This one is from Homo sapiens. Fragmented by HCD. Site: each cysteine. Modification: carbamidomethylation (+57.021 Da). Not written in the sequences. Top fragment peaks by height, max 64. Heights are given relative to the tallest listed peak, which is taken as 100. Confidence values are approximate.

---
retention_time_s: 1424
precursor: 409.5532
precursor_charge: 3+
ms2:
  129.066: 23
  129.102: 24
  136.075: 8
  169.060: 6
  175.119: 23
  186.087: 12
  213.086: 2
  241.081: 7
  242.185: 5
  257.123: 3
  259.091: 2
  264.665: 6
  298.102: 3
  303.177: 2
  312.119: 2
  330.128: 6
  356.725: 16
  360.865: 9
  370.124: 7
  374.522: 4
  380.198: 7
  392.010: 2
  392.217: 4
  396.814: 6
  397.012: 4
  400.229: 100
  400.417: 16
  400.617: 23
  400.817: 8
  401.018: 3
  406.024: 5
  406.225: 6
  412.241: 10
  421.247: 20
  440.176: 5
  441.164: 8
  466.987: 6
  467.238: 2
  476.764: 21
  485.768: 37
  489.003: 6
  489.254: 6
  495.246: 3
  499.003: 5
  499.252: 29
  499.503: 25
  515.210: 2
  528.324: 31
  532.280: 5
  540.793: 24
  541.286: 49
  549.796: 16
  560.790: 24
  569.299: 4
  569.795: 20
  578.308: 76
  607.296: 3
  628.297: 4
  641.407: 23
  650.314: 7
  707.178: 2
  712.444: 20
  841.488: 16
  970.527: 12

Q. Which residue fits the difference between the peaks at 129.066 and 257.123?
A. That is a gap of 128.057, so it matches glutamine (Q) (residue mass 128.059).

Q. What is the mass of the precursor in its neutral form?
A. From (m/z − 1.00728) × 3 we get 1225.638 Da.

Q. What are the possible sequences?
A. AGQEEALKPQR (confidence 0.99)

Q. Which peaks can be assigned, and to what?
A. 129.066 is b2, 175.119 is y1, 186.087 is int GQ, 241.081 is int EE-H2O, 242.185 is int LK, 257.123 is b3, 259.091 is int EE, 264.665 is y4++, 303.177 is y2, 312.119 is int EEA-H2O, 330.128 is int EEA, 356.725 is y6++, 400.229 is y3, 412.241 is y7-H2O++, 421.247 is y7++, 476.764 is y8-H2O++, 485.768 is y8++, 515.210 is b5, 528.324 is y4, 540.793 is y9-H2O++, 541.286 is y9-NH3++, 549.796 is y9++, 569.299 is y10-H2O++, 569.795 is y10-NH3++, 578.308 is y10++, 641.407 is y5, 712.444 is y6, 841.488 is y7, 970.527 is y8

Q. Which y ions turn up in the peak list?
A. y1, y2, y3, y4, y5, y6, y7, y8, y9 and y10.

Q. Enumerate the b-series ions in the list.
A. b2, b3 and b5.